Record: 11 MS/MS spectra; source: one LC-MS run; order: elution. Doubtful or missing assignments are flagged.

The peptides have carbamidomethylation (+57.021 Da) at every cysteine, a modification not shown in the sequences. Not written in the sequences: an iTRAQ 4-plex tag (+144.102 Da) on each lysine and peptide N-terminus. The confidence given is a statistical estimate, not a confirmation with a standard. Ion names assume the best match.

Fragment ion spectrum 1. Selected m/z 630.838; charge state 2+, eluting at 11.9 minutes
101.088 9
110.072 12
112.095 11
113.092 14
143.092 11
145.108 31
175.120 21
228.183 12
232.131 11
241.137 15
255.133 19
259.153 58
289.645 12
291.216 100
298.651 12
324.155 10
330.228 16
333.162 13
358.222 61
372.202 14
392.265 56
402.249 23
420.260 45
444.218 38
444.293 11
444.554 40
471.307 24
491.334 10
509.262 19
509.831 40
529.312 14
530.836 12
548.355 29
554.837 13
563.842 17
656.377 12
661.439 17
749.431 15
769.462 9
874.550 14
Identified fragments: b3 = 444.218; intact tag = 145.108; y1 = 175.120
Proposed sequence: QGNRLGVCGR [low]

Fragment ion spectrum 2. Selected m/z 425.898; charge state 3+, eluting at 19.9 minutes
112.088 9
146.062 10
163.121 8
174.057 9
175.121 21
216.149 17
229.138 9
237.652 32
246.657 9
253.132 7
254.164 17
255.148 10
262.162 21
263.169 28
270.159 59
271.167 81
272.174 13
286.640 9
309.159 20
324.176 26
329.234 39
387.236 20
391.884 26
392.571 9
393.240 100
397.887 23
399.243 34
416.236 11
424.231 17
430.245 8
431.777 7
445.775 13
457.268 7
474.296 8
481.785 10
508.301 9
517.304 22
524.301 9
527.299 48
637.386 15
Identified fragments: none made
Proposed sequence: unknown

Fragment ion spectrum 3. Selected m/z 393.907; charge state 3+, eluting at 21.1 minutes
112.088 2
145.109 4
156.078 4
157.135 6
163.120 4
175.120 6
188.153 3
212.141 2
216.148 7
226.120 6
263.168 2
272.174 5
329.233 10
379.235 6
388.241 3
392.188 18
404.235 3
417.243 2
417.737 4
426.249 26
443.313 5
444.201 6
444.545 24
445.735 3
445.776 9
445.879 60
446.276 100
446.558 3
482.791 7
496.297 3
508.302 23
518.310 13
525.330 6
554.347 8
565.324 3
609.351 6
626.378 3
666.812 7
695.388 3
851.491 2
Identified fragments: y7++ = 426.249; y4-NH3 = 508.302; b2 = 329.233; b7-H2O++ = 445.776; b4 = 554.347; y8++ = 482.791; b1 = 216.148; y4 = 525.330; int(PQ) = 226.120; y1 = 175.120; y5-NH3 = 609.351; y2 = 272.174; y7-NH3++ = 417.737; intact tag = 145.109; a1 = 188.153; y5 = 626.378; y7-H2O++ = 417.243; y7 = 851.491; imm(R-NH3) = 112.088; y4++ = 263.168
Proposed sequence: ALPQTPRPR [moderate]

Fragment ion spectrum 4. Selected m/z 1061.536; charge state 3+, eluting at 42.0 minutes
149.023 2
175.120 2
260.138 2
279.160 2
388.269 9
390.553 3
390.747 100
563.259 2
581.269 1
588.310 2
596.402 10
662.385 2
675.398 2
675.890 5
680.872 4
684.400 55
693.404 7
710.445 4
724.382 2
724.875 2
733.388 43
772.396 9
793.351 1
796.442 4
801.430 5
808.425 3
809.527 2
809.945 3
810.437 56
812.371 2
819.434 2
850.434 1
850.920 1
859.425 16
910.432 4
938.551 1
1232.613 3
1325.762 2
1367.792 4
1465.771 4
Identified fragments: none made
Proposed sequence: unknown

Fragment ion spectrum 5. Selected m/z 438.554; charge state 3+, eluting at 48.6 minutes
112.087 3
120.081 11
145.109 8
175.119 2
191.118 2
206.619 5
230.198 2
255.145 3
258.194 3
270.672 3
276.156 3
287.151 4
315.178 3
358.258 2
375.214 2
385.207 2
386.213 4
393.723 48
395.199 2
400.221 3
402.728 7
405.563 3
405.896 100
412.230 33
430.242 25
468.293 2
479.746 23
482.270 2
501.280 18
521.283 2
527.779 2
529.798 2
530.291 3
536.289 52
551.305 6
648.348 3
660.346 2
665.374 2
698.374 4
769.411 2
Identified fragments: precursor-H3PO4+++ = 405.896; b6-H2O++ = 393.723; b3-H2O = 412.230; b3 = 430.242; y9-H3PO4++ = 479.746; b4 = 501.280; imm(F) = 120.081; intact tag = 145.109; b6++ = 402.728; y4-H3PO4++ = 206.619; b5 = 648.348; imm(R-NH3) = 112.087; y3-H3PO4 = 315.178; b1 = 258.194; y1 = 175.119; b9-H3PO4++ = 521.283; a1 = 230.198; int(AFR) = 375.214
Proposed sequence: LGDAFRPAS[+79.9663]R [high]
Modifications: phosphorylation on S9; Share of listed intensity explained: 73%; Stretches of unproven order: G2-D3, P7-S9

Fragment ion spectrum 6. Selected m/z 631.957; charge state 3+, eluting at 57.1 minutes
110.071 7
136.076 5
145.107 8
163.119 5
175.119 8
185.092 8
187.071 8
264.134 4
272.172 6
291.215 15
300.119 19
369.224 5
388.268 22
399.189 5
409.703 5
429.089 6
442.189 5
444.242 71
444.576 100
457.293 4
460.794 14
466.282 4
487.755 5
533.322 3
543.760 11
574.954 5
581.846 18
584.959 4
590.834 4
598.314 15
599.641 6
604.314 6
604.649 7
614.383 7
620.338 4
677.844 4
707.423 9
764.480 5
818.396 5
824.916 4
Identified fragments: none made
Proposed sequence: no peptide assigned

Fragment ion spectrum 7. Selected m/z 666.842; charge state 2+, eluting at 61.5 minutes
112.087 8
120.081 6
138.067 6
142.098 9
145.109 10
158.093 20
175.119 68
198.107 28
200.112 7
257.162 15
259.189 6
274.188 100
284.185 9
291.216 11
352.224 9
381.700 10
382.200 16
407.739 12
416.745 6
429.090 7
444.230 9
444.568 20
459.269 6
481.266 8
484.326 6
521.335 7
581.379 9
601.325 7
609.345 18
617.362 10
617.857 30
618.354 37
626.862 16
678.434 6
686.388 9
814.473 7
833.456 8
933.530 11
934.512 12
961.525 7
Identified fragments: none made
Proposed sequence: no peptide assigned

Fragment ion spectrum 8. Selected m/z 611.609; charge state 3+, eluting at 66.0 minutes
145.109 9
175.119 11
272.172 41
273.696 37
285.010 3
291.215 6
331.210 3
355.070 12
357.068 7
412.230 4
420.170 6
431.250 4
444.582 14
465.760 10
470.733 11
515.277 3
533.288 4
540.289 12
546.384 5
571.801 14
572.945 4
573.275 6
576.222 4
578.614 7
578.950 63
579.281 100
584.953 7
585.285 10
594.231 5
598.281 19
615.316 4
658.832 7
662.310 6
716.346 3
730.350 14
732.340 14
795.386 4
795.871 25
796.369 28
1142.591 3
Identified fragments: precursor-H3PO4+++ isotope = 579.281; precursor-H3PO4+++ = 578.950; y2 = 272.172; b9++ = 598.281; y13-H3PO4++ = 730.350; b12-H3PO4++ = 732.340; y5-H3PO4 = 540.289; y1 = 175.119; y8-H3PO4++ = 470.733; intact tag = 145.109; b10++ = 662.310; b6 = 795.386; b4 = 533.288; y4-H3PO4 = 412.230; b4-H2O = 515.277
Proposed sequence: MGSIFDREDQAS[+79.9663]PR [high]
Modifications: phosphorylation on S12; Share of listed intensity explained: 58%; Stretches of unproven order: M1-I4, F5-D6, R7-D9, A11-S12

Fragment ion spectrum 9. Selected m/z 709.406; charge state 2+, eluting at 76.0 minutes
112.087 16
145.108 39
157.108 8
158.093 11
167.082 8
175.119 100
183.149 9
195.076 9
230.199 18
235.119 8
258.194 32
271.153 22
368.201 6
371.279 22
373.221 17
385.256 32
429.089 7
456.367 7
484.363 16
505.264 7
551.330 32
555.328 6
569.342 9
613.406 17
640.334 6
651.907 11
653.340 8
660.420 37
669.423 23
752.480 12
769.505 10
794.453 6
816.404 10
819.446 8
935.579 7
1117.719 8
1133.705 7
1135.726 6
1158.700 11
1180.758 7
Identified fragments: y1 = 175.119; intact tag = 145.108; precursor-H3PO4++ = 660.420; y5-H3PO4 = 551.330; b1 = 258.194; y3 = 385.256; b2 = 371.279; a1 = 230.199; b4 = 613.406; b3 = 484.363; imm(R-NH3) = 112.087; b5-NH3 = 752.480; y1-NH3 = 158.093; b5 = 769.505; y1-H2O = 157.108; b7-H3PO4 = 935.579; a3 = 456.367
Proposed sequence: LLLERPS[+79.9663]PIR [high]
Modifications: phosphorylation on S7; Share of listed intensity explained: 65%; Stretches of unproven order: P6-S7, P8-I9

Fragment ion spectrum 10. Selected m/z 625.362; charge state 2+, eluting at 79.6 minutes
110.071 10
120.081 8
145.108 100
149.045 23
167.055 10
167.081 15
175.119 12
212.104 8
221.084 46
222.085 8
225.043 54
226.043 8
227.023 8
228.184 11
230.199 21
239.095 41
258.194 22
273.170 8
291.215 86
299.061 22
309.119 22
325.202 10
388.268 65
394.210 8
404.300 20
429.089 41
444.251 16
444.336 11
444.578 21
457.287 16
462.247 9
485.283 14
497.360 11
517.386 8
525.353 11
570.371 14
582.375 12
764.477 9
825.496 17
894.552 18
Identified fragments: none made
Proposed sequence: no reliable match

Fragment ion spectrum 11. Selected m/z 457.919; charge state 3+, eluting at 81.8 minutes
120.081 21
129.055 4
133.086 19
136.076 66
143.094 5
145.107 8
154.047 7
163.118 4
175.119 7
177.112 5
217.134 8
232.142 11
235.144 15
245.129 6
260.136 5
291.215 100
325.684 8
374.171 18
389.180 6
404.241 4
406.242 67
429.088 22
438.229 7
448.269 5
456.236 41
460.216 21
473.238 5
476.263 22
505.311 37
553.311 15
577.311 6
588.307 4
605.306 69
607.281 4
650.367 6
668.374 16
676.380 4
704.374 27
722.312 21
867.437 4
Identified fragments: y1 = 291.215; b4 = 605.306; y2 = 406.242; imm(Y) = 136.076; y3 = 505.311; b5 = 704.374; b3 = 476.263; imm(F) = 120.081; int(PFE) = 374.171; y4 = 668.374; b1 = 232.142; y4-H2O++ = 325.684; int(PF-CO) = 217.134; intact tag = 145.107; a4 = 577.311; int(PF) = 245.129; y4-H2O = 650.367; int(PFEV) = 473.238; a3 = 448.269; b6 = 867.437; a5 = 676.380
Proposed sequence: SPFEVYVDK [high]
Modifications: only the fixed ones; Share of listed intensity explained: 71%; Stretches of unproven order: P2-F3

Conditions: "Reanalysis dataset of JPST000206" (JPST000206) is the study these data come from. Species: Homo sapiens. Proteolysis was carried out with trypsin. Spectra were acquired on LTQ Orbitrap Velos.